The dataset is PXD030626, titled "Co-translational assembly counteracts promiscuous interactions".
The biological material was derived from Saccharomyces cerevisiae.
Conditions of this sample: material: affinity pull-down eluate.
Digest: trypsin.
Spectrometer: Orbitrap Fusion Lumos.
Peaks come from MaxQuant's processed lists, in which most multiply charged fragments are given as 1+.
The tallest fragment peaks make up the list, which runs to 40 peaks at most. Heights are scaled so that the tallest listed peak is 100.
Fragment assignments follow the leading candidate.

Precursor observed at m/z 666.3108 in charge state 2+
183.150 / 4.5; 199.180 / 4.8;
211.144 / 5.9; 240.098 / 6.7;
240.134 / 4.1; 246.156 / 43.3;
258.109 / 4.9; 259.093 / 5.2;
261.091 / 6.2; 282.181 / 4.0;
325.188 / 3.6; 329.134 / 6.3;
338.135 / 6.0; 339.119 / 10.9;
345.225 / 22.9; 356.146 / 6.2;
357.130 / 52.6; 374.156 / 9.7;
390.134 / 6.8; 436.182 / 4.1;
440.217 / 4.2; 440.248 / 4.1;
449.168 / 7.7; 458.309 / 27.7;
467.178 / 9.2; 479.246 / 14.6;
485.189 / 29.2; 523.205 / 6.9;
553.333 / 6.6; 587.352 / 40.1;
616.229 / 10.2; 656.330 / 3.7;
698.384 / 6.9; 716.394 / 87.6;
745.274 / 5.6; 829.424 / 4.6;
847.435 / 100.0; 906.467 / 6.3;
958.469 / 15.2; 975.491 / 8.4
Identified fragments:
y6: 716.39
y2: 246.16
y5: 587.35
y4: 458.31
y3: 345.23
b5: 616.23
y6-H2O: 698.38
b6: 745.27
Best hit: LDEQ(-nh3)M(ox)EELVAR
Match probability: 70%
Other candidates: something else - 30%
Neutral mass: 1330.607 Da